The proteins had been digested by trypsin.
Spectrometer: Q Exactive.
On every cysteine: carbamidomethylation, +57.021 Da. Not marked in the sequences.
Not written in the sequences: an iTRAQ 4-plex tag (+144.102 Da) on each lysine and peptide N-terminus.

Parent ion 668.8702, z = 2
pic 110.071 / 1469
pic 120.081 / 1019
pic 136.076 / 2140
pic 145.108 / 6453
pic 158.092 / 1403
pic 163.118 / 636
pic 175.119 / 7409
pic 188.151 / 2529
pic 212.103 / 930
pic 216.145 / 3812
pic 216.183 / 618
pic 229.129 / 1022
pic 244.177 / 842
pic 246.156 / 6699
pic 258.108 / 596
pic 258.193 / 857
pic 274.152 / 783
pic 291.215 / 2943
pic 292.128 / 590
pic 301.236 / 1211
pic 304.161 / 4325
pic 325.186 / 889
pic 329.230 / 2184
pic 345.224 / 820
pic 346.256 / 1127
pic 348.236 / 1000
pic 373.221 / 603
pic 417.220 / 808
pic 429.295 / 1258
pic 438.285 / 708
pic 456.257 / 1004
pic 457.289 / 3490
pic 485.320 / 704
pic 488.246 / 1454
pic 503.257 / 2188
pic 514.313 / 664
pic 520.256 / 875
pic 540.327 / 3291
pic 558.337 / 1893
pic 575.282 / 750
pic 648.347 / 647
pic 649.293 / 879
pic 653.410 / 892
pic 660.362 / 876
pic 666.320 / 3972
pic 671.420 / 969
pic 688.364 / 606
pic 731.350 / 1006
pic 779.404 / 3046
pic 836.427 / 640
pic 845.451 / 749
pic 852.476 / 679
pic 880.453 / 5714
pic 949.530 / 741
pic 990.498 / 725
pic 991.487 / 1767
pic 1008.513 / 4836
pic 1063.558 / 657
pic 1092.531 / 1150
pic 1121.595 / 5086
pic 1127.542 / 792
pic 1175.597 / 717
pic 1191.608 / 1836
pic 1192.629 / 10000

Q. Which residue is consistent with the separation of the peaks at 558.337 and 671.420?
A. It works out to 113.083, which fits leucine or isoleucine (L/I) (residue mass 113.084).

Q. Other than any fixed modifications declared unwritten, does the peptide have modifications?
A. None to report.

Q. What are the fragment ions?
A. 136.076 [Imm-Y], 145.108 [intact tag], 158.092 [y1-17], 175.119 [y1], 188.151 [a1], 216.145 [b1], 229.129 [y2-17], 246.156 [y2], 258.108 [GAE internal], 292.128 [YGA internal], 301.236 [a2], 329.230 [b2], 429.295 [a3], 457.289 [b3], 503.257 [y5], 540.327 [b4-18], 558.337 [b4], 649.293 [y6-17], 653.410 [b5-18], 660.362 [p-17^2+], 666.320 [y6], 671.420 [b5], 779.404 [y7], 880.453 [y8], 990.498 [y9-18], 991.487 [y9-17], 1008.513 [y9], 1121.595 [y10]

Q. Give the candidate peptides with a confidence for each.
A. ALQTIYGAEAR
Confidence in the match: 99%